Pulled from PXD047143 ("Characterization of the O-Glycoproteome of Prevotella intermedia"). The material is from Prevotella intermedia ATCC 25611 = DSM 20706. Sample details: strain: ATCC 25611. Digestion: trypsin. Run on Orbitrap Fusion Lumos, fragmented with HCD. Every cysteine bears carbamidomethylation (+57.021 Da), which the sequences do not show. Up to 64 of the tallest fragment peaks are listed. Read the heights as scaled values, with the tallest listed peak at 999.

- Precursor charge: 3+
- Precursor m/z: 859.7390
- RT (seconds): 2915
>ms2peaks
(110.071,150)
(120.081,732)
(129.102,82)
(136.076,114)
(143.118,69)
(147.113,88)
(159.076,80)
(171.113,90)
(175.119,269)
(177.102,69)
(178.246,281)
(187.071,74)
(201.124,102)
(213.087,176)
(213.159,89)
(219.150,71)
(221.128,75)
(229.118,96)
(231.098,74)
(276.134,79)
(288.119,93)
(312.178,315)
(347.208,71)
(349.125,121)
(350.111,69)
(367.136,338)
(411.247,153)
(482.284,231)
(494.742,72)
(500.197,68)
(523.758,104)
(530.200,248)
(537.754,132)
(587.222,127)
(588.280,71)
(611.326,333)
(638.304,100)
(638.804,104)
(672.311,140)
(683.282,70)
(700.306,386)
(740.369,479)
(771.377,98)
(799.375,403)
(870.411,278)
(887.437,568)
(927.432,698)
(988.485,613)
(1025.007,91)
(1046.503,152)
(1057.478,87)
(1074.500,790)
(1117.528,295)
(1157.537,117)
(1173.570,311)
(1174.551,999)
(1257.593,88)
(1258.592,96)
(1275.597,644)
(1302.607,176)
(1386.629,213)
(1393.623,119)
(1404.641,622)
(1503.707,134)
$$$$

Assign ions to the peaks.
175.119 (y1 +R); 312.178 (y2 +H); 411.247 (y3 +V); 482.284 (y4 +A); 611.326 (y5 +E); 740.369 (y6 +E); 887.437 (y7 +F); 988.485 (y8 +T); 494.742 (y8^2); 1117.528 (y9 +E); 1174.551 (y10 +G); 1275.597 (y11 +T); 638.304 (y11^2); 1404.641 (y12 +E); 1503.707 (y13 +V); 367.136 (b3 +DNH); 530.200 (b4 +Y); 587.222 (b5 +G); 700.306 (b6 +L); 799.375 (b7 +V); 870.411 (b8 +A); 927.432 (b9 +G); 1074.500 (b10 +F); 537.754 (b10^2); 1173.570 (b11 +V); 1302.607 (b12 +E); 1257.593 (y11-18); 349.125 (b3-18); 350.111 (b3-17); 683.282 (b6-17); 1057.478 (b10-17); 1386.629 (b13-17); 672.311 (a6); 771.377 (a7); 1046.503 (a10); 143.118 (GL-28 internal); 159.076 (TG internal); 171.113 (GL internal); 187.071 (GE internal); 201.124 (VE-28 internal); 213.087 (ET-18 internal); 213.159 (LV internal); 229.118 (VE internal); 231.098 (ET internal); 276.134 (AGF internal); 288.119 (ETG internal); 110.071 (H immonium); 120.081 (F immonium); 136.076 (Y immonium); 638.804 (y11^2 iso1); 1258.592 (y11-18 iso1)

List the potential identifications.
1. DNHYGLVAGFVETGETFEEAVHR, 0.99

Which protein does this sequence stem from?
NAD(+) diphosphatase (CTM59_00090, A0A2M8TKY5), residues 155 to 177 (other genes whose proteins hold it: 13).

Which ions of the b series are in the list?
b3, b4, b5, b6, b7, b8, b9, b10, b11 and b12.